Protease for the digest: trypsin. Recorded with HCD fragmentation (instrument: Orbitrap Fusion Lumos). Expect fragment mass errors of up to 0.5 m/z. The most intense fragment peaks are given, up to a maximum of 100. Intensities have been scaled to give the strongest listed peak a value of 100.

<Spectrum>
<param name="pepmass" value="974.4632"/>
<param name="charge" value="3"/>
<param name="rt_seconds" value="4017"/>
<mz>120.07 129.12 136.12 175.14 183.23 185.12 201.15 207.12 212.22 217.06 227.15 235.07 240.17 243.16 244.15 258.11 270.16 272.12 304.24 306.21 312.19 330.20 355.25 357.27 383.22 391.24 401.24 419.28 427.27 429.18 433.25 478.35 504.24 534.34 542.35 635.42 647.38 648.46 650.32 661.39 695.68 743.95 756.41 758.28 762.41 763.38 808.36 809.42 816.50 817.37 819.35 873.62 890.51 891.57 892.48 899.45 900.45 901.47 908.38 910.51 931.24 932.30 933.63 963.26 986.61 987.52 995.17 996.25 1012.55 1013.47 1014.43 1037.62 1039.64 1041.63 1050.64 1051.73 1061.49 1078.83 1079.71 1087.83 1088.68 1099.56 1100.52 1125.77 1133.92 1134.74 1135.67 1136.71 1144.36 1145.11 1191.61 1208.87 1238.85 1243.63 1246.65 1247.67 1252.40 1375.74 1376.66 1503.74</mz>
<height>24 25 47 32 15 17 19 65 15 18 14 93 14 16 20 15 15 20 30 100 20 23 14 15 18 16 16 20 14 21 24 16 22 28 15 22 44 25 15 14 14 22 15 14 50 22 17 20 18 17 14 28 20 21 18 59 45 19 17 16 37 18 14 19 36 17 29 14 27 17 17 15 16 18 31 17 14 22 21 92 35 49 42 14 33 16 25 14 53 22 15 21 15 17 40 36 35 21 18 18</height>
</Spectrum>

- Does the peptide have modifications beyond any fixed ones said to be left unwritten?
  No modifications to list.

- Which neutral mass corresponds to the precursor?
  Neutral mass = 3 × (m/z − 1.00728) = 2920.368 Da.

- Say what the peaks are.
  175.14: y1 +R
304.24: y2 +E
433.25: y3 +E
534.34: y4 +T
647.38: y5 +L
762.41: y6 +D
899.45: y7 +H
1012.55: y8 +L
1099.56: y9 +S
1246.65: y10 +F
1375.74: y11 +E
1503.74: y12 +Q
873.62: y14 2+ +LE
931.24: y15 2+ +D
995.17: y16 2+ +Q
1087.83: y18 2+ +GQ
1144.36: y19 2+ +L
1208.87: y20 2+ +E
1252.40: y21 2+ +S
235.07: b2 +AY
306.21: b3 +A
419.28: b4 +L
635.42: b6 +SE
933.63: b9 +LGQ
1061.49: b10 +Q
401.24: b4-H2O
207.12: a2
391.24: a4
478.35: a5
217.06: b2-H2O or y3 2+
120.07: imm F
136.12: imm Y
763.38: y6 13C
1013.47: y8 13C
1100.52: y9 13C
1247.67: y10 13C
1376.66: y11 13C

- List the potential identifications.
    AYALSELGQQDLEQEFSLHDLTEER: 0.99